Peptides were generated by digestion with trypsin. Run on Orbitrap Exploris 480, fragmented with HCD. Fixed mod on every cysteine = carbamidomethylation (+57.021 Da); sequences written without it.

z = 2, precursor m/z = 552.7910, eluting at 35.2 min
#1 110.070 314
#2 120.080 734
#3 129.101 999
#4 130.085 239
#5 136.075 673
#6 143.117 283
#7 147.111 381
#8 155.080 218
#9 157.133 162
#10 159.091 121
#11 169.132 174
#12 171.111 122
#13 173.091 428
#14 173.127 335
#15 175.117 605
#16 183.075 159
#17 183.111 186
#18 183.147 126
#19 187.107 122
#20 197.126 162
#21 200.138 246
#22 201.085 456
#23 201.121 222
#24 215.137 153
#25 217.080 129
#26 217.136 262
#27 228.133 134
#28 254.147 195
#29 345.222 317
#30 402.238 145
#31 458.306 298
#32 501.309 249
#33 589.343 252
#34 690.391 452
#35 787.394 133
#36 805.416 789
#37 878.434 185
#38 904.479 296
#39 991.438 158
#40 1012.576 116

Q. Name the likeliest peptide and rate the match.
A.
1. EAVDTMLGLR (prob. 0.99)

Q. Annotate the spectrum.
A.
173.091 a2+
175.117 y1+
183.075 b2-H2O+
201.085 b2+
345.222 y3+
458.306 y4+
589.343 y5+
690.391 y6+
805.416 y7+
904.479 y8+

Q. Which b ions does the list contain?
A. b2.